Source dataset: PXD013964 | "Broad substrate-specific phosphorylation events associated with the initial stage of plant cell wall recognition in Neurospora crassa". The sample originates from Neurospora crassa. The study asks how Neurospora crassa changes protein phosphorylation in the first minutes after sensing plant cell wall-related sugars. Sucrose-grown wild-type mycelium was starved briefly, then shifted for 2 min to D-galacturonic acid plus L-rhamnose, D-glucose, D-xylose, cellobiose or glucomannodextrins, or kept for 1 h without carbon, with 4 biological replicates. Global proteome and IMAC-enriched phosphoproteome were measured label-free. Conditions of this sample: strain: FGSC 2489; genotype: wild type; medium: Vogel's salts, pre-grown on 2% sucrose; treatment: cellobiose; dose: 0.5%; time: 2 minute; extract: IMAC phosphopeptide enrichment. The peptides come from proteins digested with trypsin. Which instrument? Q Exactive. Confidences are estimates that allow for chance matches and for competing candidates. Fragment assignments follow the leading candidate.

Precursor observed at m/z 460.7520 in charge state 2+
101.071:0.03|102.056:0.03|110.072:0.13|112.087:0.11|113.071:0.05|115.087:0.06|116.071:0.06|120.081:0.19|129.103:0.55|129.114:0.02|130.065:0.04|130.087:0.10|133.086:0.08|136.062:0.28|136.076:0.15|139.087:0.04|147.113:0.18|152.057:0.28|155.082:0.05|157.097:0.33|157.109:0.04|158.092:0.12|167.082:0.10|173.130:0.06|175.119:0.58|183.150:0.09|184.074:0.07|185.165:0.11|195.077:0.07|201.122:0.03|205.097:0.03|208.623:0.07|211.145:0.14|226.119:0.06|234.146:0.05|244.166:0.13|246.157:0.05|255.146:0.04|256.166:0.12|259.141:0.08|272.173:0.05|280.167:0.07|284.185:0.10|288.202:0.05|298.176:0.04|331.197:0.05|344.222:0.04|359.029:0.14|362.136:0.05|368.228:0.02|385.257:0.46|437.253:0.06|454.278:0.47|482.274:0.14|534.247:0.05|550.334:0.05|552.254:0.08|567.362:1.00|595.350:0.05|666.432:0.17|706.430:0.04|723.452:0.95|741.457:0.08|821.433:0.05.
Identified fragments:
immonium R-NH3: 112.087
a(2): 129.103
immonium R: 129.114
b(2)-H2O: 139.087
b(2): 157.097
y(1)-H2O: 157.109
y(1)-NH3: 158.092
y(1): 175.119
internal PL-CO: 183.150
internal PL: 211.145
b(3): 256.166
y(5)-H3PO4²⁺: 284.185
y(2): 288.202
y(3)-NH3: 368.228
y(3): 385.257
y(4)-H3PO4: 454.278
y(4)-H2O: 534.247
y(4): 552.254
y(5)-H3PO4: 567.362
y(6)-H3PO4: 666.432
y(7)-H3PO4: 723.452
y(7): 821.433
Putative IDs: {"VGVIS[+79.9663]PLR": "99%"}
Modified residues: phosphorylation on S5 | Elemental formula: C38H70N11O13P | Mass error: +0.2 ppm | Share of listed intensity explained: 61% | Bonds covered: 7 of 7 | Order taken from the database: none